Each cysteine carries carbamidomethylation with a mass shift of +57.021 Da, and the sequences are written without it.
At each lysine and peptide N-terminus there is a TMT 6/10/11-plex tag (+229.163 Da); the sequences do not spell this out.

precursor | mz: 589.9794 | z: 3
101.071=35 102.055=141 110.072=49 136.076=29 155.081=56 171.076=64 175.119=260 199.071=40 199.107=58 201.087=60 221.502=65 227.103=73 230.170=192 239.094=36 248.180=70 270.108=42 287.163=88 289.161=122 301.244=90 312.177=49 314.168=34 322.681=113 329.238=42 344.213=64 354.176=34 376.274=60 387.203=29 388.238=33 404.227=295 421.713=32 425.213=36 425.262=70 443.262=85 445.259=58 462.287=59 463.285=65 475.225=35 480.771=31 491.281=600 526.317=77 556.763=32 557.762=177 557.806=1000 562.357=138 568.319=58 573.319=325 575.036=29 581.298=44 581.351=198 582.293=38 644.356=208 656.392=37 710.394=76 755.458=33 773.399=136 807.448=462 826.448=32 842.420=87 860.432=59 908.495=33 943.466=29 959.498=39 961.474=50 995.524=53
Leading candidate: SAGQAESTPEGVIHR (99%)
Error: +2.8 ppm
Protein's organism: Oceanidesulfovibrio marinus
Observed mass: 1766.916 Da
Residues whose order the peaks leave open: S1-A2, G11-V12
Peak labels:
807.448 y7
573.319 b4
404.227 y7 2+
175.119 y1
644.356 b5
581.351 y5
230.170 tag ion
102.055 immonium E
773.399 b6
842.420 b7-H2O
710.394 y6
425.262 y3
860.432 b7
445.259 b3
995.524 y9
961.474 b8
110.072 immonium H
312.177 y2
101.071 immonium Q
388.238 b2
908.495 y8
943.466 b8-H2O

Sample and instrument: Sample: Oceanidesulfovibrio marinus. Experimental condition: run type: fraction series; strain: CS1; material: cells. Proteins were proteolysed with trypsin. Setup: Q Exactive Plus, HCD.